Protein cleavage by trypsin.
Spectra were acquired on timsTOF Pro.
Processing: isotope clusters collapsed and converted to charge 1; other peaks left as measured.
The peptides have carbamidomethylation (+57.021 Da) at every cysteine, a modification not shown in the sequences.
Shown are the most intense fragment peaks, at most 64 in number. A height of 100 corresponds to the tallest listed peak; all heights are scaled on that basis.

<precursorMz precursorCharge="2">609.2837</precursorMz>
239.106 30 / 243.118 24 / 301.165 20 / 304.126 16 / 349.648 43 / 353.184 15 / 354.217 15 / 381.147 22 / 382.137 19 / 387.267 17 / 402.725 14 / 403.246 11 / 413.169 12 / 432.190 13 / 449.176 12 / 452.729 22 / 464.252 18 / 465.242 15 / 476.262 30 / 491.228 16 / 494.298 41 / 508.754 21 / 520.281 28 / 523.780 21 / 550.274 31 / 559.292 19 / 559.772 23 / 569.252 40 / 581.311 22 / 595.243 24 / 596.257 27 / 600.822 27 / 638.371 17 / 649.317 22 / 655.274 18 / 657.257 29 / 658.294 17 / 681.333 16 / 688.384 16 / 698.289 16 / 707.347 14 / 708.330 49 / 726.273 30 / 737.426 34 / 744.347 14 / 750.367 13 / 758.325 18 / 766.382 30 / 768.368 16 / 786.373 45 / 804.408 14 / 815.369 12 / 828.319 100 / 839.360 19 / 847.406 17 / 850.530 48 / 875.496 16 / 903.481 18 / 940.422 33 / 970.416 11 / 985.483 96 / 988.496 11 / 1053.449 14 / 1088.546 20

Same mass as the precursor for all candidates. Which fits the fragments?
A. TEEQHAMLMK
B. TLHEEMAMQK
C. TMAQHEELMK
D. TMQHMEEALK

Answer: C, TMAQHEELMK. Matched b and y ions per candidate: 1 for A, 0 for B, 9 for C and 1 for D.

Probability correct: 98%
Fragment annotation: 985.483 is y8 | 786.373 is y6 | 349.648 is b6++ | 569.252 is b5 | 940.422 is b8 | 520.281 is y4 | 649.317 is y5 | 698.289 is b6 | 768.368 is y6-H2O | 1053.449 is b9-H2O | 432.190 is b4